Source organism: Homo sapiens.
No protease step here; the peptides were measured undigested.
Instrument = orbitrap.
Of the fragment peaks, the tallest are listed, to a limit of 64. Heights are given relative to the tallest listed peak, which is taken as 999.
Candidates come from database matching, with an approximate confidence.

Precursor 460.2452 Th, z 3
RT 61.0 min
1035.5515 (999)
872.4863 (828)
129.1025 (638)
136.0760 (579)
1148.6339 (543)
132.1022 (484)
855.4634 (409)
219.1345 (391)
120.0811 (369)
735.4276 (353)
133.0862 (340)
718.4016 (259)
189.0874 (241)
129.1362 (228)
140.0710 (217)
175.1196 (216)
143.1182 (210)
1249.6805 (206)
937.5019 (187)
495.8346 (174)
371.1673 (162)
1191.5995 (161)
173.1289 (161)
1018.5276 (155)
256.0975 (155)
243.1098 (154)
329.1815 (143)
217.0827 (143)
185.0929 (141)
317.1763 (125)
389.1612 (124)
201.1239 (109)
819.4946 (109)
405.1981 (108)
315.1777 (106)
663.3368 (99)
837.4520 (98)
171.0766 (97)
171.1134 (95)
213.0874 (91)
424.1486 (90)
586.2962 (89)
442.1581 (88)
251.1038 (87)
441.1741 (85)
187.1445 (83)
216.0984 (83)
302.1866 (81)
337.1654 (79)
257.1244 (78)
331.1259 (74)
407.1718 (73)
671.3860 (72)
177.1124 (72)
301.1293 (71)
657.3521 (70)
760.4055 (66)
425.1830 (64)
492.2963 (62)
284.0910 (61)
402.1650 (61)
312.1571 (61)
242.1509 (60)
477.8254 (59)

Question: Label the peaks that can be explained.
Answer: 175.12 is y1 +R, 492.30 is y4 +FLG, 735.43 is y6 +SR, 872.49 is y7 +H, 1035.55 is y8 +Y, 1148.63 is y9 +L, 1249.68 is y10 +T, 718.40 is y6-17, 855.46 is y7-17, 1018.53 is y8-17, 213.09 is b2-18, 143.12 is int LG-28, 171.11 is int LG, 301.13 is int YH, 120.08 is immonium F, 136.08 is immonium Y

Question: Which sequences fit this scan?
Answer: ETLYHSRFLGR, 99%

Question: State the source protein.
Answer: SLAM family member 8 (SLAMF8, Q9P0V8), residues 69 to 79.

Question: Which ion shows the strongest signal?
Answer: The signal at m/z 1035.5515 is annotated y8: the last 8 residues (YHSRFLGR), charge 1+.

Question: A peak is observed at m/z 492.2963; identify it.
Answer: That peak, m/z 492.2963, is y4: the last 4 residues (FLGR), charge 1+.